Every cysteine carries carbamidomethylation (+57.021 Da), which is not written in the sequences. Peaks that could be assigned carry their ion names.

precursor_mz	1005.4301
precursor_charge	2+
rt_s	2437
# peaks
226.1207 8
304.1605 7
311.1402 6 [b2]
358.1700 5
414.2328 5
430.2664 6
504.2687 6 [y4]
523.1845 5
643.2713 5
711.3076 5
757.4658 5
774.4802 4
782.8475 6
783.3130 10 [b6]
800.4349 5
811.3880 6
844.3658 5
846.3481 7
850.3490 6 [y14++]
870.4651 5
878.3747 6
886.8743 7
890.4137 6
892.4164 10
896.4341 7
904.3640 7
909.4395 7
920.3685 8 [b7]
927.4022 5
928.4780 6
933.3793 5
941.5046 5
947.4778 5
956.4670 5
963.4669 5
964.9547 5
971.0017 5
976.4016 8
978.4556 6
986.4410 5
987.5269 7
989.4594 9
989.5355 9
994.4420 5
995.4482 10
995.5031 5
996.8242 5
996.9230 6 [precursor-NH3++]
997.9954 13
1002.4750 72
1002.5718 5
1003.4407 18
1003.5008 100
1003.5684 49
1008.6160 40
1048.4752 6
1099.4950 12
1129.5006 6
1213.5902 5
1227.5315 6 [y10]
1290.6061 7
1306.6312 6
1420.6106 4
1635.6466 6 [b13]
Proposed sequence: YFEDEVHNGNWDEVEK
Conf.: high
PTMs: none | Chemical formula: C89H120N22O32 | Monoisotopic mass: 2008.8439 Da | Mass error: +0.9 ppm | Explained intensity: 8% | Precursor neutral mass: 2008.846 Da

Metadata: Species of origin: Arabidopsis thaliana. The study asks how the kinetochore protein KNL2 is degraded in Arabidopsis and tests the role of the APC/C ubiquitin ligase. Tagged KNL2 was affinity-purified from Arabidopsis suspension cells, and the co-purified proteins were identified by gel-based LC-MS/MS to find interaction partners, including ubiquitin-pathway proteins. The sample: extract: IgG bead affinity purification, in-gel tryptic digest. The peptides come from proteins digested with trypsin. Tandem mass spectra were obtained on maXis.